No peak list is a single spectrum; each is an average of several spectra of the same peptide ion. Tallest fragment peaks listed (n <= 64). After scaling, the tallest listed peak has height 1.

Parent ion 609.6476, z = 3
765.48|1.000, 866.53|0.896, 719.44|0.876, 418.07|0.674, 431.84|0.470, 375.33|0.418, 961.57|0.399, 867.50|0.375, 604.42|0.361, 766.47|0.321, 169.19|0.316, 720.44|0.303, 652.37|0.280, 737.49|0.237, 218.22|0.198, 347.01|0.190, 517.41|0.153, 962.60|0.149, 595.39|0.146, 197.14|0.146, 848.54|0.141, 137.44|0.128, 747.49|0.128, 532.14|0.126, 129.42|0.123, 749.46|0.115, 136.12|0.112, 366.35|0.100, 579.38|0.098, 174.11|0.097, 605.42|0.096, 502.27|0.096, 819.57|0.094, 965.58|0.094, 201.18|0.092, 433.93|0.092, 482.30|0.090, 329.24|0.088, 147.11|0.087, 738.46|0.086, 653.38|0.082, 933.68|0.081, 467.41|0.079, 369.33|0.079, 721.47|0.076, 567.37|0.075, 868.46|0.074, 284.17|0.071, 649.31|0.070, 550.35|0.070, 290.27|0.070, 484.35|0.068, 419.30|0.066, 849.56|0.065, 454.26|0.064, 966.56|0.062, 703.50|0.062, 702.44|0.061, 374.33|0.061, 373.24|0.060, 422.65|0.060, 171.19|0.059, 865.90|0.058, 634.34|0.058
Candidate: GGTEHLGLPVFN(deam)SVAEAK
How sure: almost certain, 99%
PTMs: deamidation on N12
Formula: C81H127N21O27
Calculated monoisotopic mass: 1825.9210 Da
Order taken from the database: G1-H5, V14-A15
Fragment matches: {"147.11": "y1", "174.11": "y3++", "201.18": "y2-NH3", "218.22": "y2", "329.24": "y3-H2O", "431.84": "b9++", "433.93": "y8++", "454.26": "a5", "482.30": "b5", "517.41": "y5", "532.14": "y10++", "567.37": "a6", "579.38": "y11-H2O++", "595.39": "b6", "604.42": "y6", "605.42": "y6 iso1", "634.34": "b7-H2O", "652.37": "b7", "653.38": "b7 iso1", "702.44": "y7-NH3", "719.44": "y7", "720.44": "y7 iso1", "737.49": "a8", "747.49": "b8-H2O", "765.48": "b8", "766.47": "b8 iso1", "866.53": "y8", "867.50": "y8 iso1", "961.57": "b10", "962.60": "b10 iso1", "965.58": "y9", "966.56": "y9 iso1"}

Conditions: Species sampled: Zea mays. Fragmentation type: HCD. The fragment scans are low resolution (about ±0.5 m/z).